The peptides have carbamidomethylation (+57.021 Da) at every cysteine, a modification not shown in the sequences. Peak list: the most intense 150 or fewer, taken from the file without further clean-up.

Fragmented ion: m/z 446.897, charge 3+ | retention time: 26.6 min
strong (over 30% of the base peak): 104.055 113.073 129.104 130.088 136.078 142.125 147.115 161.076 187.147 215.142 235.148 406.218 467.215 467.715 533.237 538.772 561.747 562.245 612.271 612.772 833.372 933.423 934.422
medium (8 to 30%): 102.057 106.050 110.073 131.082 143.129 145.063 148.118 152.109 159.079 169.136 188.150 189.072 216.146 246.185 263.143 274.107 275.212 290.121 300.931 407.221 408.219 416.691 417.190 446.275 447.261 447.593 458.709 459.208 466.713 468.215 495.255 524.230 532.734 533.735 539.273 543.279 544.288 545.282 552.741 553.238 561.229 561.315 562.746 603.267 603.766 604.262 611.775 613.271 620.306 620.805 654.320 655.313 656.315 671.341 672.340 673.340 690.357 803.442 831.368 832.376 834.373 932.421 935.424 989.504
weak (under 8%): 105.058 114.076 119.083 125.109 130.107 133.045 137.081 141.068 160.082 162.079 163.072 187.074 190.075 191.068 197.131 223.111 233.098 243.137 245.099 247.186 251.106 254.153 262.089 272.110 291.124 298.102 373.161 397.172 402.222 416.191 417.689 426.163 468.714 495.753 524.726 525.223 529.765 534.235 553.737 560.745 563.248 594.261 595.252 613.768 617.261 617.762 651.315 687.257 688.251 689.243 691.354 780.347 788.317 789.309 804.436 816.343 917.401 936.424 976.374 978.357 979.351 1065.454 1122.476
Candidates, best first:
1. VYSGELENGDKK (confidence 99%)
Formula: C57H91N15O22
Calculated mass: 1337.6463 Da
Cleavages seen: 7 of 11
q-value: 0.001
Neutral mass: 1337.669 Da
Residues the ladder does not order: G4-E5, E7-D10
Marked peaks:
m/z 102.057: imm(E)
m/z 129.104: y1-H2O
m/z 130.088: y1-NH3
m/z 130.107: y1-H2O isotope
m/z 136.078: imm(Y)
m/z 137.081: imm(Y) isotope
m/z 147.115: y1
m/z 148.118: y1 isotope
m/z 235.148: a2
m/z 263.143: b2
m/z 274.107: int. SGE
m/z 275.212: y2
m/z 402.222: y7(2+)
m/z 495.255: y9(2+)
m/z 495.753: y9(2+) isotope
m/z 529.765: y10-H2O(2+)
m/z 538.772: y10(2+)
m/z 539.273: y10(2+) isotope
m/z 620.306: y11(2+)
m/z 620.805: y11(2+) isotope
m/z 672.340: y6-H2O
m/z 690.357: y6
m/z 803.442: y7
m/z 932.421: b9-NH3
m/z 989.504: y9
Looks chimeric with: ITGMTCQHCVK (3+, m/z 445.55): b2 215.142, y2 246.185, y3 406.218, y4 543.279, y5 671.341, y6 831.368

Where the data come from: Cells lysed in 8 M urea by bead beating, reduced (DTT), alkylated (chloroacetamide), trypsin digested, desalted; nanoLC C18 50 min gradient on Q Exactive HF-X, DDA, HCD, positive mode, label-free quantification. Sample details: material: bacterial cells; medium: meat simulation medium; time: exponential growth phase. enzyme=trypsin. MS instrument: Q Exactive HF-X | fragmentation: HCD.